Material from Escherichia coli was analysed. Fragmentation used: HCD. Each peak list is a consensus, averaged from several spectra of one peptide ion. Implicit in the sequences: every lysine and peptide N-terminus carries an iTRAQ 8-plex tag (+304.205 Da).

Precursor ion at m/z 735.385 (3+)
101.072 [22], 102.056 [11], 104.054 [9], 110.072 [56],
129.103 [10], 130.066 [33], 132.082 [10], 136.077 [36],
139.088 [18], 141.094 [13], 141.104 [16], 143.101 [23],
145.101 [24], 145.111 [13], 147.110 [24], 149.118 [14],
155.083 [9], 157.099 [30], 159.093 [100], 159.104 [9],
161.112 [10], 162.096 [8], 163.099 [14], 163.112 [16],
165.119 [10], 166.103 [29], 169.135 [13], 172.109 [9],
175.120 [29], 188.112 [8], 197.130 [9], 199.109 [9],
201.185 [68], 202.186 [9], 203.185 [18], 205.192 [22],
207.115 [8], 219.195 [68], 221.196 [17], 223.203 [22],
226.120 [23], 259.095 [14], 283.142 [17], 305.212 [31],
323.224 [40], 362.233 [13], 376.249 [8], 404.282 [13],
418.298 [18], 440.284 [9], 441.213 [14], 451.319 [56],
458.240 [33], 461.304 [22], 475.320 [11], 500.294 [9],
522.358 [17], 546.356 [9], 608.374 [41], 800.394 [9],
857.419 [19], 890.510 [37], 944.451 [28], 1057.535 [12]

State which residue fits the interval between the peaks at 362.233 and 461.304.
Observed 99.071, residue mass 99.068, matched to valine (V).

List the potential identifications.
- GVFPGQWAISGGGVEPGER (99%)

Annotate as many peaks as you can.
101.072 = Q immonium | 102.056 = E immonium | 159.093 = W immonium | 175.120 = y1 | 283.142 = internal PGQ | 305.212 = cleaved tag | 362.233 = b1 | 441.213 = y4-NH3 | 458.240 = y4 | 461.304 = b2 | 608.374 = b3 | 800.394 = y8 | 857.419 = y9 | 890.510 = b6 | 944.451 = y10 | 1057.535 = y11

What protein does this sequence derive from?
Nucleoside triphosphatase NudI (nudI, P52006), residues 27 to 45.